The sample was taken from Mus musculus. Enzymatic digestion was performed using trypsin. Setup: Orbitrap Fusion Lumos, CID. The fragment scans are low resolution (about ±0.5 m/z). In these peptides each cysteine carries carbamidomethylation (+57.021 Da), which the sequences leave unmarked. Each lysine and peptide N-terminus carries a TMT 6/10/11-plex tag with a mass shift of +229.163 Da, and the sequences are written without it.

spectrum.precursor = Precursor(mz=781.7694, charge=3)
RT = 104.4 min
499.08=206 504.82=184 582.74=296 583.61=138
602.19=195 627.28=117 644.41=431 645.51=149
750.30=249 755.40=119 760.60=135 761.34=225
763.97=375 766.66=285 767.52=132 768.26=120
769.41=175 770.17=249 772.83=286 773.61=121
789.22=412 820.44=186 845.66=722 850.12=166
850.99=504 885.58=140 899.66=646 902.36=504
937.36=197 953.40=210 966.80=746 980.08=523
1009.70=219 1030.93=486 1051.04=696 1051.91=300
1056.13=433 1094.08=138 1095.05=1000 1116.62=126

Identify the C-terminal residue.
Histidine (H)

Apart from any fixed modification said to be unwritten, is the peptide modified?
None to report.

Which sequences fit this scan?
SIVDYKPSLDLLEQQH (0.99)

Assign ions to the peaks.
{"b4": 644.41, "b4 isotope": 645.51, "y6-17": 750.30, "y11(2+)": 769.41, "b10(2+)": 789.22, "b11(2+)": 845.66, "b12(2+)": 902.36, "b13(2+)": 966.80, "b14(2+)": 1030.93, "b15(2+)": 1095.05}

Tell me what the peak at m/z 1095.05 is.
m/z 1095.05 is labelled b15(2+), which refers to the first 15 residues (SIVDYKPSLDLLEQQ), charge 2+.

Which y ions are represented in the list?
y11.

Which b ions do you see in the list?
b4, b10, b11, b12, b13, b14 and b15.